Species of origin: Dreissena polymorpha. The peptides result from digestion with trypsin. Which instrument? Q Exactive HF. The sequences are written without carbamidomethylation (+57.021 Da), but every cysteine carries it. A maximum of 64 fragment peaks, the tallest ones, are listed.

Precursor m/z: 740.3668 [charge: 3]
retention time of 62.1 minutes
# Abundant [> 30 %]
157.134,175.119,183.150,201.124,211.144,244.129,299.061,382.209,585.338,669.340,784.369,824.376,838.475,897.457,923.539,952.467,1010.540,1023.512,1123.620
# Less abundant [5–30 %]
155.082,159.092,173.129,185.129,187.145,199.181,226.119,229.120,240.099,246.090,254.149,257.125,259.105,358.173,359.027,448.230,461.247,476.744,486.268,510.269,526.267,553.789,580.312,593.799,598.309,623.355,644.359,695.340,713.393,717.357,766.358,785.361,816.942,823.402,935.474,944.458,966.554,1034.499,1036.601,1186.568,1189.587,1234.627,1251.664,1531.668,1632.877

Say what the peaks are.
y1 +R: 175.119
y4 +EIY: 580.312
y5 +D: 695.340
y6 +E: 824.376
y7 +K: 952.467
y7^2+: 476.744
y8 +A: 1023.512
y9 +Y: 1186.568
y9^2+: 593.799
y12 +SEE: 1531.668
y12^2+: 766.358
y15^2+ +DKL: 944.458
b2 +IA: 185.129
a2: 157.134

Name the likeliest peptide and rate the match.
IAFDKLSEEYAKEDEIYR
Reliability: 99%
Also possible: n/a

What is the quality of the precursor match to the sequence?
The m/z should be 740.3671 in theory, so the error is -0.4 ppm.

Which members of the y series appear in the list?
y1, y4, y5, y6, y7, y8, y9, y12 and y15.

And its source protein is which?
ubiquitinyl hydrolase 1 (DPMN_071732, A0A9D4BW01), residues 39 to 56 (other genes whose proteins hold it: 1).

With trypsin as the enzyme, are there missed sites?
2; cleavage was missed after K5 and K12.